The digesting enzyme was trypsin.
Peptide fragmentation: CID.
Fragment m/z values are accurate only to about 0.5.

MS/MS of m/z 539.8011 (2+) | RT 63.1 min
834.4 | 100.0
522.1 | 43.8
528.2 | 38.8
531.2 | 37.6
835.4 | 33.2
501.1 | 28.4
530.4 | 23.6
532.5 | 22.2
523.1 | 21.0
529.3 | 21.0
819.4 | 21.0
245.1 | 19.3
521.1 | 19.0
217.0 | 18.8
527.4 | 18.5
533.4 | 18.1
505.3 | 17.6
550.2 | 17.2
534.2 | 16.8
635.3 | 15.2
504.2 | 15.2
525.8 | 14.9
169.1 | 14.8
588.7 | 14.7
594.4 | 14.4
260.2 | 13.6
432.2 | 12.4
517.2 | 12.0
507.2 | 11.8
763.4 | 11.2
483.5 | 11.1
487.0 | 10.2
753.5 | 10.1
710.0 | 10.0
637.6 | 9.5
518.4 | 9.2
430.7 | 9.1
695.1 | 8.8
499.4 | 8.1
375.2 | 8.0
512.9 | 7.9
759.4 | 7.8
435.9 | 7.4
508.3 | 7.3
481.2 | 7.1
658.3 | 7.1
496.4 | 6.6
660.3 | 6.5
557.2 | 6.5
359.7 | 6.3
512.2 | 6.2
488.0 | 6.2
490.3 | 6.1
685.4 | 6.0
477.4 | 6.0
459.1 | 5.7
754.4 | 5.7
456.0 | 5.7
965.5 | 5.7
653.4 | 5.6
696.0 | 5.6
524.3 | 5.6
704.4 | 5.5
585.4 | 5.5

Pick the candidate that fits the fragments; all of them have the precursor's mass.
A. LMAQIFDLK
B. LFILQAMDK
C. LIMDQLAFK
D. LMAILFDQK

Candidate A.

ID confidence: 99%
Ions assigned: 217.0 = a_2, 245.1 = b_2, 260.2 = y_2, 375.2 = y_3, 483.5 = y_8++, 505.3 = y_4-NH3, 522.1 = y_4, 557.2 = b_5, 635.3 = y_5, 704.4 = b_6, 763.4 = y_6, 819.4 = b_7, 834.4 = y_7, 835.4 = y_7 isotope, 965.5 = y_8